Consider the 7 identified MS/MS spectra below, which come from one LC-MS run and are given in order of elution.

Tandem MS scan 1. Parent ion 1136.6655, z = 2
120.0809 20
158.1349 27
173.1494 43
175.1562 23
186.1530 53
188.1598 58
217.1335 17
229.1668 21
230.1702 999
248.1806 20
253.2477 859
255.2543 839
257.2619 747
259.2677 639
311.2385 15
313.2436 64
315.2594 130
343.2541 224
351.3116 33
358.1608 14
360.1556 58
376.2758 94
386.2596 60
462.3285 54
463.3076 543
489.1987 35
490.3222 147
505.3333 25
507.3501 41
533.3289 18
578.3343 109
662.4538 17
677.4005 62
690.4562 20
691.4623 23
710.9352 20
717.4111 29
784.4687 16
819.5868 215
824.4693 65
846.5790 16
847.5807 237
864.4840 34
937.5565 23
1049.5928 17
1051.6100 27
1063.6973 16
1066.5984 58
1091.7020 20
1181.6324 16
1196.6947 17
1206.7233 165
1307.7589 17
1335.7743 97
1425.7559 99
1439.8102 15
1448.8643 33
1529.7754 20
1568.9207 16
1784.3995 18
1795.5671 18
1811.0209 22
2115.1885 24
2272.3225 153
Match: (+229.16)-LFK(+229.16)PFDELFVDSK(+229.16) [99%]
Formula: C101[13C]12H173N18[15N]3O27 | Mass error: +1.8 ppm | Bond coverage: 11 of 12 | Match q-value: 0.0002 | Measured neutral mass: 2271.316 Da
Peak annotations:
120.0809 20 imm. F
158.1349 27 unassigned
173.1494 43 unassigned
175.1562 23 unassigned
186.1530 53 unassigned
188.1598 58 unassigned
217.1335 17 unassigned
229.1668 21 unassigned
230.1702 999 cleaved tag
248.1806 20 unassigned
253.2477 859 unassigned
255.2543 839 unassigned
257.2619 747 unassigned
259.2677 639 unassigned
311.2385 15 unassigned
313.2436 64 unassigned
315.2594 130 a1
343.2541 224 b1
351.3116 33 unassigned
358.1608 14 int. DEL
360.1556 58 int. PFD
376.2758 94 y1
386.2596 60 unassigned
462.3285 54 a2
463.3076 543 y2
489.1987 35 int. PFDE
490.3222 147 b2
505.3333 25 unassigned
507.3501 41 unassigned
533.3289 18 unassigned
578.3343 109 y3
662.4538 17 unassigned
677.4005 62 y4
690.4562 20 unassigned
691.4623 23 unassigned
710.9352 20 unassigned
717.4111 29 int. K(+229.16)PFD
784.4687 16 unassigned
819.5868 215 a3
824.4693 65 y5
846.5790 16 unassigned
847.5807 237 b3
864.4840 34 unassigned
937.5565 23 y6
1049.5928 17 unassigned
1051.6100 27 unassigned
1063.6973 16 unassigned
1066.5984 58 y7
1091.7020 20 b5
1181.6324 16 y8
1196.6947 17 unassigned
1206.7233 165 b6
1307.7589 17 unassigned
1335.7743 97 b7
1425.7559 99 y10
1439.8102 15 unassigned
1448.8643 33 b8
1529.7754 20 unassigned
1568.9207 16 unassigned
1784.3995 18 unassigned
1795.5671 18 unassigned
1811.0209 22 unassigned
2115.1885 24 unassigned
2272.3225 153 precursor

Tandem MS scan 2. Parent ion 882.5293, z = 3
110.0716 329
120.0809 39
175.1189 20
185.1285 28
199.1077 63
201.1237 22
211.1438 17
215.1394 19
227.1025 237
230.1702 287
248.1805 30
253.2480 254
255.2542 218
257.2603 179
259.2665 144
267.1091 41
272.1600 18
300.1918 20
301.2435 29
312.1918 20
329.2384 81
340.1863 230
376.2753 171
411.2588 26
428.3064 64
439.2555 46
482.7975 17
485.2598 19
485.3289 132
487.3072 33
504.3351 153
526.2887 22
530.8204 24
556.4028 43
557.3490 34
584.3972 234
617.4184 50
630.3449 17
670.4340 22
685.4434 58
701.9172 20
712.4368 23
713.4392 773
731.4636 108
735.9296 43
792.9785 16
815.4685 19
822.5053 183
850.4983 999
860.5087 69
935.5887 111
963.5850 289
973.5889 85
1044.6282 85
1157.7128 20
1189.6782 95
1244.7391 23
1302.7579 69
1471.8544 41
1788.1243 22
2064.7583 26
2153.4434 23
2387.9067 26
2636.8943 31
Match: (+229.16)-VVGVEHIPELVSLAIENIQK(+229.16) [99%]
Formula: C115[13C]8H207N27[15N]2O34 | Mass error: +3.5 ppm | Bond coverage: 19 of 19 | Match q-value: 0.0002 | Measured neutral mass: 2644.566 Da
Peak annotations:
110.0716 329 imm. H
120.0809 39 unassigned
175.1189 20 unassigned
185.1285 28 int. LA
199.1077 63 int. PE-CO
201.1237 22 int. SL
211.1438 17 int. IP
215.1394 19 unassigned
227.1025 237 int. PE
230.1702 287 cleaved tag
248.1805 30 unassigned
253.2480 254 unassigned
255.2542 218 unassigned
257.2603 179 unassigned
259.2665 144 unassigned
267.1091 41 int. EH
272.1600 18 int. SLA
300.1918 20 int. LVS
301.2435 29 a1
312.1918 20 unassigned
329.2384 81 b1
340.1863 230 int. IPE
376.2753 171 y1
411.2588 26 unassigned
428.3064 64 b2
439.2555 46 int. PELV
482.7975 17 unassigned
485.2598 19 unassigned
485.3289 132 b3
487.3072 33 unassigned
504.3351 153 y2
526.2887 22 int. PELVS
530.8204 24 b8++
556.4028 43 a4
557.3490 34 unassigned
584.3972 234 b4
617.4184 50 y3
630.3449 17 unassigned
670.4340 22 unassigned
685.4434 58 a5
701.9172 20 unassigned
712.4368 23 unassigned
713.4392 773 b5
731.4636 108 y4
735.9296 43 b12-H2O++
792.9785 16 unassigned
815.4685 19 unassigned
822.5053 183 a6
850.4983 999 b6
860.5087 69 y5
935.5887 111 a7
963.5850 289 b7
973.5889 85 y6
1044.6282 85 y7
1157.7128 20 y8
1189.6782 95 b9
1244.7391 23 y9
1302.7579 69 b10
1471.8544 41 unassigned
1788.1243 22 unassigned
2064.7583 26 unassigned
2153.4434 23 unassigned
2387.9067 26 unassigned
2636.8943 31 unassigned

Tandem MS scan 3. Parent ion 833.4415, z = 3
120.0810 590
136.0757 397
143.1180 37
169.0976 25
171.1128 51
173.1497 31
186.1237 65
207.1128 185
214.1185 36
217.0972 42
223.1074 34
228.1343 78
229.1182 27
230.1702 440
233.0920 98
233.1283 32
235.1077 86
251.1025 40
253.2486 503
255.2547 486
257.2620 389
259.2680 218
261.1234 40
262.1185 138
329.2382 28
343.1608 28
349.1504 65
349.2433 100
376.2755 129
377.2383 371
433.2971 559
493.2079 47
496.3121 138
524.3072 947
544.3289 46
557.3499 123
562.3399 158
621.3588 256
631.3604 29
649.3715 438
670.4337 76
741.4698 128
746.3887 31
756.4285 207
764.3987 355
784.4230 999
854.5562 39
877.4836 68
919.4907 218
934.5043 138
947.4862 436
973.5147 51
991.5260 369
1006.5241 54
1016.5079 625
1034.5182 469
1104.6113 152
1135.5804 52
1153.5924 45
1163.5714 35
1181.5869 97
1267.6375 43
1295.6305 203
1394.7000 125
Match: (+229.16)-FFPYYSFNVLGGLDSEGK(+229.16) [99%]
Formula: C114[13C]8H174N22[15N]2O32 | Mass error: +3.7 ppm | Bond coverage: 17 of 17 | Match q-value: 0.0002 | Measured neutral mass: 2497.303 Da
Peak annotations:
120.0810 590 imm. F
136.0757 397 imm. Y
143.1180 37 int. LG-CO
169.0976 25 unassigned
171.1128 51 int. LG
173.1497 31 unassigned
186.1237 65 int. NV-CO
207.1128 185 int. SF-CO
214.1185 36 int. NV
217.0972 42 int. SF-H2O
223.1074 34 int. YS-CO
228.1343 78 int. LGG
229.1182 27 int. LD
230.1702 440 cleaved tag
233.0920 98 int. YS-H2O
233.1283 32 int. PY-CO
235.1077 86 int. SF
251.1025 40 int. YS
253.2486 503 unassigned
255.2547 486 unassigned
257.2620 389 unassigned
259.2680 218 unassigned
261.1234 40 int. PY
262.1185 138 int. FN
329.2382 28 unassigned
343.1608 28 int. GGLD
349.1504 65 int. SFN
349.2433 100 a1
376.2755 129 y1
377.2383 371 b1
433.2971 559 y2
493.2079 47 unassigned
496.3121 138 a2
524.3072 947 b2
544.3289 46 y3-H2O
557.3499 123 unassigned
562.3399 158 y3
621.3588 256 b3
631.3604 29 y4-H2O
649.3715 438 y4
670.4337 76 unassigned
741.4698 128 unassigned
746.3887 31 y5-H2O
756.4285 207 a4
764.3987 355 y5
784.4230 999 b4
854.5562 39 unassigned
877.4836 68 y6
919.4907 218 a5
934.5043 138 y7
947.4862 436 b5
973.5147 51 y8-H2O
991.5260 369 y8
1006.5241 54 a6
1016.5079 625 b6-H2O
1034.5182 469 b6
1104.6113 152 y9
1135.5804 52 unassigned
1153.5924 45 a7
1163.5714 35 b7-H2O
1181.5869 97 b7
1267.6375 43 a8
1295.6305 203 b8
1394.7000 125 b9

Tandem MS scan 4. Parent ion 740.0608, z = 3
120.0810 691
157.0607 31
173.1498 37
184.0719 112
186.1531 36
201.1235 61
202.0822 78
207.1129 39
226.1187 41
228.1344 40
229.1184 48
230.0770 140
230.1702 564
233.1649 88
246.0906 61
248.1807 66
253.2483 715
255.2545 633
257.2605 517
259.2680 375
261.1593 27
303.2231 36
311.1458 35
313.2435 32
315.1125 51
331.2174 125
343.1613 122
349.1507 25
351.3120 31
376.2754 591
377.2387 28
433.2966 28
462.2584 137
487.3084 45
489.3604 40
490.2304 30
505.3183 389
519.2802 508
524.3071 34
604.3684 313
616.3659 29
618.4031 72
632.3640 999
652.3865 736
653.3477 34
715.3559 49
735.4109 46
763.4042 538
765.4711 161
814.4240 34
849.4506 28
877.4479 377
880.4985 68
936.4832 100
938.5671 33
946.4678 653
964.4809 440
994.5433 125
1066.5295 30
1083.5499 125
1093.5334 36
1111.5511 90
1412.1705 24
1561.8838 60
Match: (+229.16)-TMGIMNSFINDIFEK(+229.16) [99%]
Formula: C94[13C]8H162N20[15N]2O28S2 | Mass error: +1.2 ppm | Bond coverage: 14 of 14 | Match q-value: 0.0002 | Measured neutral mass: 2217.161 Da
Peak annotations:
120.0810 691 imm. F
157.0607 31 unassigned
173.1498 37 unassigned
184.0719 112 int. NS-H2O
186.1531 36 unassigned
201.1235 61 int. DI-CO
202.0822 78 int. NS
207.1129 39 unassigned
226.1187 41 unassigned
228.1344 40 int. IN
229.1184 48 int. DI
230.0770 140 int. ND
230.1702 564 cleaved tag
233.1649 88 int. FI-CO
246.0906 61 int. MN
248.1807 66 unassigned
253.2483 715 unassigned
255.2545 633 unassigned
257.2605 517 unassigned
259.2680 375 unassigned
261.1593 27 int. FI
303.2231 36 a1
311.1458 35 unassigned
313.2435 32 unassigned
315.1125 51 unassigned
331.2174 125 b1
343.1613 122 int. IND
349.1507 25 int. NSF
351.3120 31 unassigned
376.2754 591 y1
377.2387 28 unassigned
433.2966 28 unassigned
462.2584 137 b2
487.3084 45 y2-H2O
489.3604 40 unassigned
490.2304 30 int. FIND
505.3183 389 y2
519.2802 508 b3
524.3071 34 unassigned
604.3684 313 a4
616.3659 29 unassigned
618.4031 72 unassigned
632.3640 999 b4
652.3865 736 y3
653.3477 34 unassigned
715.3559 49 unassigned
735.4109 46 a5
763.4042 538 b5
765.4711 161 y4
814.4240 34 unassigned
849.4506 28 a6
877.4479 377 b6
880.4985 68 y5
936.4832 100 a7
938.5671 33 unassigned
946.4678 653 b7-H2O
964.4809 440 b7
994.5433 125 y6
1066.5295 30 unassigned
1083.5499 125 a8
1093.5334 36 b8-H2O
1111.5511 90 b8
1412.1705 24 unassigned
1561.8838 60 unassigned

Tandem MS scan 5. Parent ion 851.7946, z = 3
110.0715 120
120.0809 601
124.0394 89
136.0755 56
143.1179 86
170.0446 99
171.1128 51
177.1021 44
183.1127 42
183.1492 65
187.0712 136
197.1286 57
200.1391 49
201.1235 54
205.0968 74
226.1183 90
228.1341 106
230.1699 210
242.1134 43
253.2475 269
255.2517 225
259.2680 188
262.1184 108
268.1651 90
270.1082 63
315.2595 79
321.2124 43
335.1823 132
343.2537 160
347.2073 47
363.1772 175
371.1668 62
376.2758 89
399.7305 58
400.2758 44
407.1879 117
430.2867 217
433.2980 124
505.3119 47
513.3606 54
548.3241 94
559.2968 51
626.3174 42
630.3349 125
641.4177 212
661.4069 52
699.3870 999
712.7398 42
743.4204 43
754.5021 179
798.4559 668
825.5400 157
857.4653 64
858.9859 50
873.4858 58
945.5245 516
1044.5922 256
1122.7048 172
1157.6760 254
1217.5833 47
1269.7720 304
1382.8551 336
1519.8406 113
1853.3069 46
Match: [+229.1629]-GIIQLASATLSALEESNC[+45.9877]TK[+229.1629] [90%]
Measured neutral mass: 2552.362 Da
Peak annotations:
110.0715 120 unassigned
120.0809 601 unassigned
124.0394 89 unassigned
136.0755 56 unassigned
143.1179 86 unassigned
170.0446 99 unassigned
171.1128 51 unassigned
177.1021 44 unassigned
183.1127 42 unassigned
183.1492 65 unassigned
187.0712 136 unassigned
197.1286 57 unassigned
200.1391 49 unassigned
201.1235 54 unassigned
205.0968 74 unassigned
226.1183 90 unassigned
228.1341 106 unassigned
230.1699 210 cleaved tag
242.1134 43 unassigned
253.2475 269 unassigned
255.2517 225 unassigned
259.2680 188 unassigned
262.1184 108 unassigned
268.1651 90 unassigned
270.1082 63 unassigned
315.2595 79 unassigned
321.2124 43 unassigned
335.1823 132 unassigned
343.2537 160 unassigned
347.2073 47 unassigned
363.1772 175 unassigned
371.1668 62 unassigned
376.2758 89 y1
399.7305 58 unassigned
400.2758 44 b2
407.1879 117 unassigned
430.2867 217 unassigned
433.2980 124 unassigned
505.3119 47 unassigned
513.3606 54 b3
548.3241 94 unassigned
559.2968 51 unassigned
626.3174 42 y3
630.3349 125 unassigned
641.4177 212 b4
661.4069 52 unassigned
699.3870 999 unassigned
712.7398 42 unassigned
743.4204 43 unassigned
754.5021 179 b5
798.4559 668 unassigned
825.5400 157 b6
857.4653 64 unassigned
858.9859 50 unassigned
873.4858 58 unassigned
945.5245 516 unassigned
1044.5922 256 unassigned
1122.7048 172 unassigned
1157.6760 254 unassigned
1217.5833 47 unassigned
1269.7720 304 unassigned
1382.8551 336 unassigned
1519.8406 113 unassigned
1853.3069 46 unassigned

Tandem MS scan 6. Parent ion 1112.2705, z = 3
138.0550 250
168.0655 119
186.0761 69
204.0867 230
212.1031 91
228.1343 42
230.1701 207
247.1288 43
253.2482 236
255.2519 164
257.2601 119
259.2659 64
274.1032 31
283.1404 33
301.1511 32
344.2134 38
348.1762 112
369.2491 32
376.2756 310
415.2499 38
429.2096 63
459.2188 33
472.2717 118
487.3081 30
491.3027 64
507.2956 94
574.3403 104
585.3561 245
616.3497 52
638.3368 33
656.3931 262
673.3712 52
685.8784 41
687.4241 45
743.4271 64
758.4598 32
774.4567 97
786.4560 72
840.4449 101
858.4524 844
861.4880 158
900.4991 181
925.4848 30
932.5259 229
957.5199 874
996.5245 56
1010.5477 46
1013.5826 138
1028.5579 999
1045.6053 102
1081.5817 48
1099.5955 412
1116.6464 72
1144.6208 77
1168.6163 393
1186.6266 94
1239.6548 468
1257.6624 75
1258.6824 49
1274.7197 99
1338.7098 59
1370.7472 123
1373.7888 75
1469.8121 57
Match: (+229.16)-NAGIASDVAASALVGASNVVGTAIASSLM(+15.99)DK(+229.16) [99%]
Formula: C136[13C]8H246N36[15N]2O49S | Mass error: +1.2 ppm | Bond coverage: 20 of 30 | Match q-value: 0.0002 | Measured neutral mass: 3333.790 Da
Peak annotations:
138.0550 250 unassigned
168.0655 119 unassigned
186.0761 69 unassigned
204.0867 230 unassigned
212.1031 91 unassigned
228.1343 42 int. VGA
230.1701 207 cleaved tag
247.1288 43 unassigned
253.2482 236 unassigned
255.2519 164 unassigned
257.2601 119 unassigned
259.2659 64 unassigned
274.1032 31 int. ASD
283.1404 33 int. SNV-H2O
301.1511 32 int. SNV
344.2134 38 b1
348.1762 112 unassigned
369.2491 32 unassigned
376.2756 310 y1
415.2499 38 b2
429.2096 63 unassigned
459.2188 33 unassigned
472.2717 118 b3
487.3081 30 unassigned
491.3027 64 y2
507.2956 94 unassigned
574.3403 104 y3-CH4SO
585.3561 245 b4
616.3497 52 unassigned
638.3368 33 y3
656.3931 262 b5
673.3712 52 unassigned
685.8784 41 unassigned
687.4241 45 y4-CH4SO
743.4271 64 b6
758.4598 32 unassigned
774.4567 97 y5-CH4SO
786.4560 72 unassigned
840.4449 101 b7-H2O
858.4524 844 b7
861.4880 158 y6-CH4SO
900.4991 181 unassigned
925.4848 30 y6
932.5259 229 y7-CH4SO
957.5199 874 b8
996.5245 56 y7
1010.5477 46 b9-H2O
1013.5826 138 unassigned
1028.5579 999 b9
1045.6053 102 y8-CH4SO
1081.5817 48 b10-H2O
1099.5955 412 b10
1116.6464 72 y9-CH4SO
1144.6208 77 unassigned
1168.6163 393 b11-H2O
1186.6266 94 b11
1239.6548 468 b12-H2O
1257.6624 75 b12
1258.6824 49 unassigned
1274.7197 99 y11-CH4SO
1338.7098 59 y11
1370.7472 123 b13
1373.7888 75 y12-CH4SO
1469.8121 57 b14

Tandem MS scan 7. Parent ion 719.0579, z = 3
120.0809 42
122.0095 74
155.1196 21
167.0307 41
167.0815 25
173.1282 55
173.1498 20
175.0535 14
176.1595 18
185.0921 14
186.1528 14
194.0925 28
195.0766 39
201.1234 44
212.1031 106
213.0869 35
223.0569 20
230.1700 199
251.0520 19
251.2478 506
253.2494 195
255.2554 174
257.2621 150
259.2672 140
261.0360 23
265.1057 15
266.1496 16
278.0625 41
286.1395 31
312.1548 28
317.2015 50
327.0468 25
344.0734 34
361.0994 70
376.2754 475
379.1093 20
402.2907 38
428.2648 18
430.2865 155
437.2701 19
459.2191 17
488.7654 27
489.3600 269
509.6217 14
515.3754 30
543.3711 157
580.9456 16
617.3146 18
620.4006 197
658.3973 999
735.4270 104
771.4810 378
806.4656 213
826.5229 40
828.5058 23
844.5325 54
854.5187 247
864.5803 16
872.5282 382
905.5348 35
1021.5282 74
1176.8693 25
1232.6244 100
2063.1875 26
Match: [+229.1629]-SLLDLTC[+45.9877]QTVADMIK[+229.1629] [90%]
Measured neutral mass: 2154.152 Da
Peak annotations:
120.0809 42 unassigned
122.0095 74 unassigned
155.1196 21 unassigned
167.0307 41 unassigned
167.0815 25 unassigned
173.1282 55 int. TV-CO
173.1498 20 unassigned
175.0535 14 unassigned
176.1595 18 unassigned
185.0921 14 unassigned
186.1528 14 unassigned
194.0925 28 unassigned
195.0766 39 unassigned
201.1234 44 int. TV
212.1031 106 unassigned
213.0869 35 unassigned
223.0569 20 int. TC[+45.9877]-CO
230.1700 199 cleaved tag
251.0520 19 int. TC[+45.9877]
251.2478 506 unassigned
253.2494 195 unassigned
255.2554 174 unassigned
257.2621 150 unassigned
259.2672 140 unassigned
261.0360 23 unassigned
265.1057 15 unassigned
266.1496 16 unassigned
278.0625 41 int. C[+45.9877]Q
286.1395 31 int. VAD
312.1548 28 unassigned
317.2015 50 b1
327.0468 25 unassigned
344.0734 34 unassigned
361.0994 70 int. TC[+45.9877]Q-H2O
376.2754 475 y1
379.1093 20 int. TC[+45.9877]Q
402.2907 38 a2
428.2648 18 unassigned
430.2865 155 b2
437.2701 19 unassigned
459.2191 17 unassigned
488.7654 27 unassigned
489.3600 269 y2
509.6217 14 unassigned
515.3754 30 a3
543.3711 157 b3
580.9456 16 unassigned
617.3146 18 unassigned
620.4006 197 y3
658.3973 999 b4
735.4270 104 y4
771.4810 378 b5
806.4656 213 y5
826.5229 40 unassigned
828.5058 23 unassigned
844.5325 54 a6
854.5187 247 b6-H2O
864.5803 16 unassigned
872.5282 382 b6
905.5348 35 y6
1021.5282 74 b7
1176.8693 25 unassigned
1232.6244 100 b9-H2O
2063.1875 26 unassigned

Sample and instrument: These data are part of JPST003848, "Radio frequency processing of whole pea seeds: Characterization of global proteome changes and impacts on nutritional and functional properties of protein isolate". Taxon: Lathyrus oleraceus subsp. oleraceus. The sample: material: seed protein isolate. The digesting enzyme was trypsin. Mass spectrometer used: Q Exactive.